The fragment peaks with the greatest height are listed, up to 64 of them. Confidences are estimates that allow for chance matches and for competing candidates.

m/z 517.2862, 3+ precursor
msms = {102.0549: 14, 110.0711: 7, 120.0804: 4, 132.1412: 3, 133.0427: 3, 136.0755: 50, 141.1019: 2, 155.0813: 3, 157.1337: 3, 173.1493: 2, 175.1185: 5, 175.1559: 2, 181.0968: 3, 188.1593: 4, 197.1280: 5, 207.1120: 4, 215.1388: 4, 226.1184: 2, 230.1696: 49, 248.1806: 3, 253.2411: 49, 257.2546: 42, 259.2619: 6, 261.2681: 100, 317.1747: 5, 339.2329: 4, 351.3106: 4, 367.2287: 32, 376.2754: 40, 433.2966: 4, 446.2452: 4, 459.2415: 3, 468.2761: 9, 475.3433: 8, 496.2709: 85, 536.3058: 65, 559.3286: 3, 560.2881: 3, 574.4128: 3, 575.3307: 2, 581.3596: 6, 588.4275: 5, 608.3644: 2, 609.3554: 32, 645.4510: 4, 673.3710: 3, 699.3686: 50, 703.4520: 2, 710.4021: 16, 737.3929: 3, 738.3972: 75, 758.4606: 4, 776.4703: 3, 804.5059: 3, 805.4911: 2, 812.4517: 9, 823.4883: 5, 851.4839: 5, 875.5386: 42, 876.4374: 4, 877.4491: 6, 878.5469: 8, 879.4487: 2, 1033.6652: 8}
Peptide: (+229.16)-HEIEIYC(+57.02)K(+229.16) [99%]
Modifications: a TMT 6/10/11-plex tag on the N-terminus, carbamidomethylation on C7 and a TMT 6/10/11-plex tag on K8
Chemical formula: C64[13C]8H114N14[15N]2O19S
Calculated monoisotopic mass: 1548.8376 Da
Error: -0.5 ppm
Explained intensity: 59%
Cleavages seen: 7 of 7
From protein: Cysteine and glycine-rich protein (MGAL_10B051568, A0A8B6HEV7)
Residues: 158-165
Taxon: Mytilus galloprovincialis
Precursor neutral mass: 1548.837 Da
Residues the ladder does not order: none
Explained peaks:
ion	m/z
immonium E	102.0549
immonium H	110.0711
immonium C(cam)	133.0427
immonium Y	136.0755
tag ion	230.1696
a1	339.2329
b1	367.2287
y1	376.2754
a2	468.2761
b2	496.2709
y2	536.3058
a3	581.3596
b3	609.3554
y3	699.3686
a4	710.4021
b4	738.3972
y4	812.4517
a5	823.4883
b5	851.4839

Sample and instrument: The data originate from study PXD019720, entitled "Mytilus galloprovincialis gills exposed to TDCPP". In terms of species, the sample is from Mytilus galloprovincialis. Cleavage enzyme: trypsin. MS/MS acquired on LTQ Orbitrap Elite.